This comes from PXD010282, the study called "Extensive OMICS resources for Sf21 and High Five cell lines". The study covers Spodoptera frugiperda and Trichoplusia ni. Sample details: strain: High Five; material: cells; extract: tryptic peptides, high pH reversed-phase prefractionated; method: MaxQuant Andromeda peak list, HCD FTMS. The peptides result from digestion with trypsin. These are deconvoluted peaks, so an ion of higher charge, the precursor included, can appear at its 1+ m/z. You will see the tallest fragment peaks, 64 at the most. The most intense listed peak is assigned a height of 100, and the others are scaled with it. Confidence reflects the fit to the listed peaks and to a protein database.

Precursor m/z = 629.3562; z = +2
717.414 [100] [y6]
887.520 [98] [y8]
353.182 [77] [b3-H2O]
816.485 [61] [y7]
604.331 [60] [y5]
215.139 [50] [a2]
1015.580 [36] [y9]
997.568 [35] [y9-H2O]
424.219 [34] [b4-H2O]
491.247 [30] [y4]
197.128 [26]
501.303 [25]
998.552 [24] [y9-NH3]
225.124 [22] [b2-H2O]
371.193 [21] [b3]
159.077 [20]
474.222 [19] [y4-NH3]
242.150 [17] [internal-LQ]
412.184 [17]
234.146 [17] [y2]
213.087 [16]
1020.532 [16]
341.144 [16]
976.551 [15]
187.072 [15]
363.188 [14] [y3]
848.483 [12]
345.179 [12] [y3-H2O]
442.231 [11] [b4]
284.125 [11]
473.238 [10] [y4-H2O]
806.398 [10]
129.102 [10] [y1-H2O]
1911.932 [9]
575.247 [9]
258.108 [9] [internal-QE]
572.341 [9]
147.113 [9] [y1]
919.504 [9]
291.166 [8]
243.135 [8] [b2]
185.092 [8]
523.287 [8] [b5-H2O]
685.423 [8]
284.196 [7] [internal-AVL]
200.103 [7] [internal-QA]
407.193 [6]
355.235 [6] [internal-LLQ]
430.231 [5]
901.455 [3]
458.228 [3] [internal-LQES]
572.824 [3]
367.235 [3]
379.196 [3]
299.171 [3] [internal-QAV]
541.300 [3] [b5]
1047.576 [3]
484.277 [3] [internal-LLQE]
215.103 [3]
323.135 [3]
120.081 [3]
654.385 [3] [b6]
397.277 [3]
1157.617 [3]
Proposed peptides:
1. ELQAVLLQESK 99%
Modifications: none
Mass error: +0.2 ppm
Matched intensity: 73%
Bond coverage: 9 of 10
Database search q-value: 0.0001
Order taken from the database: E1-L2